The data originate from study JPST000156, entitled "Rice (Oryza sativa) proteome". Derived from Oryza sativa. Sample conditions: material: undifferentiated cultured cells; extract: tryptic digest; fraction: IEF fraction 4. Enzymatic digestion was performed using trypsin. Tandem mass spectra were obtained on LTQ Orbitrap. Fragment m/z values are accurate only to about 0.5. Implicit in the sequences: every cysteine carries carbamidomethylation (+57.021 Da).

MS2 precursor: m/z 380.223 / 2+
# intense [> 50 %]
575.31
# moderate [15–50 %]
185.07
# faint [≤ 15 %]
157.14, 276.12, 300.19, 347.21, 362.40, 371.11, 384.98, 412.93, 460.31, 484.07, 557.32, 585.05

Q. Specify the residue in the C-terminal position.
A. R = arginine.

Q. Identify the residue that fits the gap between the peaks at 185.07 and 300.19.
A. Gap 115.12: aspartate (D), residue mass 115.03.

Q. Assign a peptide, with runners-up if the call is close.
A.
- AIDLATR | 0.99

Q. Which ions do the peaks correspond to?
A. a2 or y1-H2O = 157.14, b2 = 185.07, y2 = 276.12, b3 = 300.19, y3 = 347.21, precursor-H2O++ = 371.11, y4 = 460.31, b5 = 484.07, y5 = 575.31

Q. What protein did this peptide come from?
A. Mitochondrial processing peptidase (Os01g0191500, A0A8J8Y727), residues 394 to 400.